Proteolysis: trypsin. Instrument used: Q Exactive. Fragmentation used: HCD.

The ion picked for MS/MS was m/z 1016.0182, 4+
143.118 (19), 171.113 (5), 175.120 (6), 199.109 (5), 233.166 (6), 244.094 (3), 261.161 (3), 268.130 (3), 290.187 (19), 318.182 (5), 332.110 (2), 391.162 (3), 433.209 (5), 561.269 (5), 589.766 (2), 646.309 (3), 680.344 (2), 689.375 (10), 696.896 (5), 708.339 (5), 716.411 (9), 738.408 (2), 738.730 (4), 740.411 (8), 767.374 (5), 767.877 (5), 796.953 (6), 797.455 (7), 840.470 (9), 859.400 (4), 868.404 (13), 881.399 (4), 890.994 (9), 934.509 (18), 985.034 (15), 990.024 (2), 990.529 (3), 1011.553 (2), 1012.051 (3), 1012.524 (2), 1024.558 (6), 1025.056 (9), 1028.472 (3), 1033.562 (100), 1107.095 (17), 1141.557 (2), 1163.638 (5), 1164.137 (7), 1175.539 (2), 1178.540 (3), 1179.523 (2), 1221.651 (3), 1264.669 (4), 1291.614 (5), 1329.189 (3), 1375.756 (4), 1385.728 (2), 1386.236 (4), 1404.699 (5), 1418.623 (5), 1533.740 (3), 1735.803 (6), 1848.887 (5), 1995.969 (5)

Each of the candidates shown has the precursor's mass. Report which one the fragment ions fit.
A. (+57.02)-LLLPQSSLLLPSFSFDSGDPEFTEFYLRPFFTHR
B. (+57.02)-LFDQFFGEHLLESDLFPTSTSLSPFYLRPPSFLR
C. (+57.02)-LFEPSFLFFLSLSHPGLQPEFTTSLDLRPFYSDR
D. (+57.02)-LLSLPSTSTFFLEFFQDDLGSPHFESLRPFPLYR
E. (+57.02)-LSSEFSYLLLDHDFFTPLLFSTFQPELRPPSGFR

The answer is B. Match counts for b and y ions: 2 for A, 32 for B, 4 for C, 2 for D and 2 for E.

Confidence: 0.85
Peak labels: 175.120: y1, 716.411: y6, 696.896: y11(2+), 740.411: y12(2+), 796.953: y13(2+), 840.470: y14(2+), 890.994: y15(2+), 934.509: y16(2+), 985.034: y17(2+), 1033.562: y18(2+), 689.375: y18(3+), 1107.095: y19(2+), 1163.638: y20(2+), 1264.669: y22(2+), 1329.189: y23(2+), 1385.728: y24(2+), 171.113: b1, 318.182: b2, 433.209: b3, 561.269: b4, 708.339: b5, 1178.540: b9, 589.766: b9(2+), 1291.614: b10, 646.309: b10(2+), 1404.699: b11, 1533.740: b12, 767.374: b12(2+), 1735.803: b14, 868.404: b14(2+), 1848.887: b15, 1995.969: b16, 1375.756: y11-NH3, 1024.558: y18-H2O(2+), 1025.056: y18-NH3(2+), 859.400: b14-H2O(2+), 143.118: a1, 290.187: a2, 680.344: a5, 199.109: internal PT, 233.166: internal LF-CO, 244.094: internal DQ, 261.161: internal LF, 332.110: internal ESD, 391.162: internal FDQ, 767.877: b12(2+) M+1, 797.455: y13(2+) M+1, 1164.137: y20(2+) M+1, 1386.236: y24(2+) M+1